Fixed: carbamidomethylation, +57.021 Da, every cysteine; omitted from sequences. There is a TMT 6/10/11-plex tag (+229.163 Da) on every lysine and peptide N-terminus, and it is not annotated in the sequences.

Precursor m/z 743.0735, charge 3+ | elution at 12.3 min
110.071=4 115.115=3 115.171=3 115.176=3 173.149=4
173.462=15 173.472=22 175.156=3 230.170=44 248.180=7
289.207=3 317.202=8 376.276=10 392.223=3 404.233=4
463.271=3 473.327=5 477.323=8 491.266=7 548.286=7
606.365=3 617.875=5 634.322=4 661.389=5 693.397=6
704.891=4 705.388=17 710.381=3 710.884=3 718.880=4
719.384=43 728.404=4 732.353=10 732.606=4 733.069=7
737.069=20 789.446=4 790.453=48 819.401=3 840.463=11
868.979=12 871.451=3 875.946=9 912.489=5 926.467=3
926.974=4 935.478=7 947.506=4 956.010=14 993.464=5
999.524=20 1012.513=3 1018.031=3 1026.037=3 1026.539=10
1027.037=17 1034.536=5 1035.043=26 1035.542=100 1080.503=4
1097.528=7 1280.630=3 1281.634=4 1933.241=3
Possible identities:
#1 SSSGPSSSSSKPSETK: 99%
Modified residues: only the fixed ones
Formula: C84[13C]12H162N21[15N]3O35
Calculated monoisotopic mass: 2226.1948 Da
Explained intensity: 46%
Bonds covered: 13 of 15
From protein: Hsp90 chaperone protein kinase-targeting subunit (CTHT_0026190, G0S6B8)
Location: 206-221
Taxon: Chaetomium thermophilum
Measured neutral mass: 2226.199 Da
Cleavage: one end was not made by the enzyme
Fragment assignments:
230.17  whole tag
289.21  a1
317.20  b1
376.28  y1
404.23  b2
463.27  a3
477.32  y2
491.27  b3
548.29  b4
606.37  y3
617.88  y7++
661.39  y8++
693.40  y4
710.38  b11-H2O++
710.88  b11-H2O++ 13C
719.38  b11++
737.07  precursor-H2O+++
790.45  y5
819.40  b7
840.46  y12++
868.98  y13++
875.95  b14++
912.49  y14++
926.47  b15++
926.97  b15++ 13C
956.01  y15++
993.46  b9
1080.50  b10

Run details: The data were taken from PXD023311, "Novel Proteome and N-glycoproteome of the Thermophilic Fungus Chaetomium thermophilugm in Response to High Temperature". Sample from Thermochaetoides thermophila. Protease for the digest: trypsin. Instrument: Q Exactive Plus, HCD.